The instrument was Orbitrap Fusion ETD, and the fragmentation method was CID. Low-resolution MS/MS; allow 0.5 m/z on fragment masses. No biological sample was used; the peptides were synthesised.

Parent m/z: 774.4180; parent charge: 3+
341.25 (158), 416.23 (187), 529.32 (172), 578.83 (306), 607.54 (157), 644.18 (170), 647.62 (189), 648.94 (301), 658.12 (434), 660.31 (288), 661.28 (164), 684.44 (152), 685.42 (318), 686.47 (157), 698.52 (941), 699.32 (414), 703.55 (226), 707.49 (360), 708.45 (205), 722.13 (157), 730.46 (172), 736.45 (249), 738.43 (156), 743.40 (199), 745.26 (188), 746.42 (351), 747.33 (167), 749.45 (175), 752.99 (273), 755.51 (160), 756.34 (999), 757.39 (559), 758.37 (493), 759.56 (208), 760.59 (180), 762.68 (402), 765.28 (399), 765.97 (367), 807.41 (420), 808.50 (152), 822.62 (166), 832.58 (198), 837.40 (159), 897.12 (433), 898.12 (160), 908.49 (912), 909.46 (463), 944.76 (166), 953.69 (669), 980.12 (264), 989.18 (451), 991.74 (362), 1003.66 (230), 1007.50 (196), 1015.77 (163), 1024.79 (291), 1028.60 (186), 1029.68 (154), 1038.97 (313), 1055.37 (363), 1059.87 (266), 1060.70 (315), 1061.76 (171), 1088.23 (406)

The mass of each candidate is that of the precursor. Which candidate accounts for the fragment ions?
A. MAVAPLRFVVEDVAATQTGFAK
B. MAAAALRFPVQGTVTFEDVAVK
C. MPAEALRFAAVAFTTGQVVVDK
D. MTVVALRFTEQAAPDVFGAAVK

MAAAALRFPVQGTVTFEDVAVK (B). Matching b and y ions: 4 for A, 23 for B, 5 for C and 3 for D.

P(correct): 99%
What each peak is:
y6 660.31
y7 807.41
y8 908.49
y9 1007.50
y12 2+ 647.62
y16 2+ 897.12
y18 2+ 989.18
y19 2+ 1024.79
b6 529.32
b7 685.42
b8 832.58
b10 1028.60
b11 2+ 578.83
b12 2+ 607.54
b13 2+ 658.12
b14 2+ 707.49
b20 2+ 1038.97
b21 2+ 1088.23
b16-H2O 2+ 822.62
y4 or b5 416.23
y17 2+ or b18 2+ 953.69
y6 isotope 661.28
b7 isotope 686.47
y7 isotope 808.50
y8 isotope 909.46
b10 isotope 1029.68